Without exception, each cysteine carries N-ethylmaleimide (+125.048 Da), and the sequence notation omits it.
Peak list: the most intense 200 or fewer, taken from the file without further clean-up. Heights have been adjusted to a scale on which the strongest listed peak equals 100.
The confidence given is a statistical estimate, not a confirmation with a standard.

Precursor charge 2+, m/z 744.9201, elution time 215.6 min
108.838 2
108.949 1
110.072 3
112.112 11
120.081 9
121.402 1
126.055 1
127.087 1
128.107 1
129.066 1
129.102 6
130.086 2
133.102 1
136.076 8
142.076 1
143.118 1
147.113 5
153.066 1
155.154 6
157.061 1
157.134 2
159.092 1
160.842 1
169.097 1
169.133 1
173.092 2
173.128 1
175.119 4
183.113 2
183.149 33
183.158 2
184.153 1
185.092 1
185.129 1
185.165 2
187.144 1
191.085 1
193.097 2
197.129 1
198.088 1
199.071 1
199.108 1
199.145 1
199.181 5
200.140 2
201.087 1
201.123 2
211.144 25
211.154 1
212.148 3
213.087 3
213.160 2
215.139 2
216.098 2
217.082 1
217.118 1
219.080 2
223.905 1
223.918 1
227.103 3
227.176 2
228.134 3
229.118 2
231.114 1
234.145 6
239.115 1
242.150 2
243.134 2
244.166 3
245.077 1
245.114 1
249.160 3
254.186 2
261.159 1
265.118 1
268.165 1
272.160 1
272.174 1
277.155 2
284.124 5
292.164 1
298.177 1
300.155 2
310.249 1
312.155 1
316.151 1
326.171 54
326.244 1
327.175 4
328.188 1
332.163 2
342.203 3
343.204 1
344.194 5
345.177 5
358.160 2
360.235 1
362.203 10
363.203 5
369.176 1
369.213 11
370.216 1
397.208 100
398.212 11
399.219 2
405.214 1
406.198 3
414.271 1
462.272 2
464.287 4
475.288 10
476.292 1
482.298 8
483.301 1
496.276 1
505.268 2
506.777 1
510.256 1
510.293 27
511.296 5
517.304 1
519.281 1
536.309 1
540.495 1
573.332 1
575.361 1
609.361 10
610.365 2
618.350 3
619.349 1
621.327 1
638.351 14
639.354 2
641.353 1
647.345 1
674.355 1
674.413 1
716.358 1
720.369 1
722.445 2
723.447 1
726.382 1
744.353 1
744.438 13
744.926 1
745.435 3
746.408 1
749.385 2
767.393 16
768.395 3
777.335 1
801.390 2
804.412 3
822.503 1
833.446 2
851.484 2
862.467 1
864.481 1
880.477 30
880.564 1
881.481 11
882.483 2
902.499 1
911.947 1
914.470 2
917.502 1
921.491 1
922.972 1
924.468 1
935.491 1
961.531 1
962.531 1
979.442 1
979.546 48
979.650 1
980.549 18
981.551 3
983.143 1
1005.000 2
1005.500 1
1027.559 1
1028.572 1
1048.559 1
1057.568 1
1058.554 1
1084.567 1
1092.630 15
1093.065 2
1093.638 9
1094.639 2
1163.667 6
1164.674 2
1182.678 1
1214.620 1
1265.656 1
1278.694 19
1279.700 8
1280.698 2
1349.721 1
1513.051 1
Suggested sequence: (+26)-IADAIVLEYLQSK - good, 90%
PTMs: an acetaldehyde adduct on the N-terminus; Theoretical neutral mass: 1487.8235 Da; Precursor error: +1.4 ppm; Intensity explained: 76%; Bond coverage: 12 of 12; Protein's organism: Drosophila melanogaster; Residues the ladder does not order: none
Assigned peaks: 112.112 a(1) | 129.102 y(1)-H2O | 130.086 y(1)-NH3 | 136.076 imm. Y | 147.113 y(1) | 157.134 internal AI-CO | 183.149 a(2) | 184.153 a(2) M+1 | 185.129 internal AI | 185.165 internal IV-CO | 198.088 internal QS-H2O | 211.144 b(2) | 212.148 b(2) M+1 | 213.160 internal IV | 215.139 internal LE-CO | 216.098 internal QS | 217.118 y(2)-NH3 | 234.145 y(2) | 242.150 internal LQ | 243.134 internal LE | 249.160 internal YL-CO | 277.155 internal YL | 298.177 a(3) | 300.155 internal DAI | 326.171 b(3) | 326.244 internal IVL | 327.175 b(3) M+1 | 342.203 internal VLE | 343.204 internal VLE M+1 | 344.194 y(3)-H2O | 345.177 y(3)-NH3 | 362.203 y(3) | 363.203 y(3) M+1 | 369.213 a(4) | 370.216 a(4) M+1 | 397.208 b(4) | 398.212 b(4) M+1 | 399.219 b(4) M+2 | 405.214 internal YLQ | 406.198 internal LEY | 475.288 y(4) | 476.292 y(4) M+1 | 482.298 a(5) | 483.301 a(5) M+1 | 505.268 internal VLEY | 510.293 b(5) | 511.296 b(5) M+1 | 519.281 internal LEYL | 573.332 y(10)-H2O^2+ | 609.361 b(6) | 610.365 b(6) M+1 | 621.327 y(5)-NH3 | 638.351 y(5) | 639.354 y(5) M+1 | 722.445 b(7) | 723.447 b(7) M+1 | 749.385 y(6)-H2O | 767.393 y(6) | 768.395 y(6) M+1 | 851.484 b(8) | 862.467 y(7)-H2O | 880.477 y(7) | 881.481 y(7) M+1 | 882.483 y(7) M+2 | 961.531 y(8)-H2O | 962.531 y(8)-H2O M+1 | 979.546 y(8) | 980.549 y(8) M+1 | 981.551 y(8) M+2 | 1092.630 y(9) | 1093.638 y(9) M+1 | 1094.639 y(9) M+2 | 1163.667 y(10) | 1164.674 y(10) M+1 | 1278.694 y(11) | 1279.700 y(11) M+1 | 1280.698 y(11) M+2 | 1349.721 y(12)

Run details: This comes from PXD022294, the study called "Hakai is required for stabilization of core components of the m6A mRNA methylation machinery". The material is from Drosophila melanogaster. Digestion of the proteins employed trypsin. Instrument = Q Exactive Plus; fragmentation = HCD.